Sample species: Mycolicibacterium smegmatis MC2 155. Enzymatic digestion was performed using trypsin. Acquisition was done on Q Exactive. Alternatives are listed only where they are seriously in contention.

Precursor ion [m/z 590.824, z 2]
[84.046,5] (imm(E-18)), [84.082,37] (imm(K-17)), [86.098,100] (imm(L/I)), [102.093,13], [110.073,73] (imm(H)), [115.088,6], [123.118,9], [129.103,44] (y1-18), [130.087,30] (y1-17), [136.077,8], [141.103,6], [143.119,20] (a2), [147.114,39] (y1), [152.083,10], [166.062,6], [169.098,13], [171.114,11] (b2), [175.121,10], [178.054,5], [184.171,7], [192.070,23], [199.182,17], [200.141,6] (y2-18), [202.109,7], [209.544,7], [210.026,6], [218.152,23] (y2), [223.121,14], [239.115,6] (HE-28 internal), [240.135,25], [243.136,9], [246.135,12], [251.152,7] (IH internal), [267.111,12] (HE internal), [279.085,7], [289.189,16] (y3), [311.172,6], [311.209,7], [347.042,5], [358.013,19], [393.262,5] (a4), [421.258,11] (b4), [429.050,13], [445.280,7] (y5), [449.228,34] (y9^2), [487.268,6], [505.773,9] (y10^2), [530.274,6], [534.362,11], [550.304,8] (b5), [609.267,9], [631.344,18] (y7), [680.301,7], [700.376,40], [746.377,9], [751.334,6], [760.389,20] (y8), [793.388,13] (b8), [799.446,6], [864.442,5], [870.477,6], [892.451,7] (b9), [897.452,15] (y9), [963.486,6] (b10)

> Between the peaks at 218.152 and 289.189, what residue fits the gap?
A gap of 71.037 fits alanine (A), residue mass 71.037.

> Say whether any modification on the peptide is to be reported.
None to report.

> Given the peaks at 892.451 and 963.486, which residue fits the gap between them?
Taking the difference yields 71.035, in agreement with alanine (A), residue mass 71.037.

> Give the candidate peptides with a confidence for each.
GLIHEGEGVAAK (0.99)